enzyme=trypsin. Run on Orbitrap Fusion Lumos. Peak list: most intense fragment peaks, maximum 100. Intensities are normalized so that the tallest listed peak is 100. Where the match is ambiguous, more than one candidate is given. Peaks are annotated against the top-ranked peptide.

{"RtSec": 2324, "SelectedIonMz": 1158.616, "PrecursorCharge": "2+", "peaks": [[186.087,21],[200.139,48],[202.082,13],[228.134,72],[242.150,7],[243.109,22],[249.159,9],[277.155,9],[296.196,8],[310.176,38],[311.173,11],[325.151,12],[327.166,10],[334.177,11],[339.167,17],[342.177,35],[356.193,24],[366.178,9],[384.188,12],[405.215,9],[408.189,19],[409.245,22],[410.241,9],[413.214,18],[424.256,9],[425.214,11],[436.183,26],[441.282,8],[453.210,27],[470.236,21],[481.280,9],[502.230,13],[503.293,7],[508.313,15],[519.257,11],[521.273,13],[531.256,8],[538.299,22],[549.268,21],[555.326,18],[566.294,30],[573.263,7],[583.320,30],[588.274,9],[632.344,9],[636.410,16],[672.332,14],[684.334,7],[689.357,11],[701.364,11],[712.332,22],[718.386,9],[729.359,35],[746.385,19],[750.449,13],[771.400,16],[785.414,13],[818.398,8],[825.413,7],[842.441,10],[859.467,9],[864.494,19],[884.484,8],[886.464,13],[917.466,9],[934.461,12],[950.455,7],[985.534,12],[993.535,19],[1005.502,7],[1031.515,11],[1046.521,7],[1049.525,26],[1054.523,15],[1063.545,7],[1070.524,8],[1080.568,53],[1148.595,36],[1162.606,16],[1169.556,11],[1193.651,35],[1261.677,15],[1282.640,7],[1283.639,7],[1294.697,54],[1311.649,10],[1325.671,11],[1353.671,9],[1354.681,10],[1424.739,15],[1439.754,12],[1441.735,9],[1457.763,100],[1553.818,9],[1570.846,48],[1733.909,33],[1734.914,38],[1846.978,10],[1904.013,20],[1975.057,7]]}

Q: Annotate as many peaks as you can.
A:
- 310.18: y2+
- 409.25: y3+
- 508.31: y4+
- 636.41: y5+
- 750.45: y6+
- 864.49: y7+
- 993.54: y8+
- 1080.57: y9+
- 1193.65: y10+
- 1294.70: y11+
- 1457.76: y12+
- 1570.85: y13+
- 1733.91: y14+
- 1904.01: y16+
- 1975.06: y17+
- 228.13: b2+
- 342.18: b3+
- 413.21: b4+
- 470.24: b5+
- 583.32: b6+
- 746.39: b7+
- 859.47: b8+
- 1063.55: y9-NH3+
- 1439.75: y12-H2O+
- 1553.82: y13-NH3+
- 325.15: b3-NH3+
- 453.21: b5-NH3+
- 566.29: b6-NH3+
- 729.36: b7-NH3+
- 842.44: b8-NH3+
- 1005.50: b9-NH3+
- 200.14: a2+
- 555.33: a6+
- 718.39: a7+
- 186.09: int(NA)
- 242.15: int(AGL)
- 243.11: int(NAG)
- 249.16: int(LY-CO)
- 277.16: int(LY)
- 334.18: int(GLY)
- 356.19: int(LNAG)
- 405.22: int(AGLY)
- 441.28: int(NKVV)
- 1734.91: y14+ isotope

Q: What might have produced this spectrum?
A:
* NLNAGLYIYTLSENNKVVYK, 0.99
Another precursor seems to contribute: SNITGDM(ox)NIAIDHVEGELTNR, charge 2, m/z 1158.05; its peaks: b2+ 202.08, y4+ 503.29, y6+ 689.36, y7+ 818.40, y8+ 917.47, y9+ 1054.52, y10+ 1169.56, y11+ 1282.64, y12+ 1353.67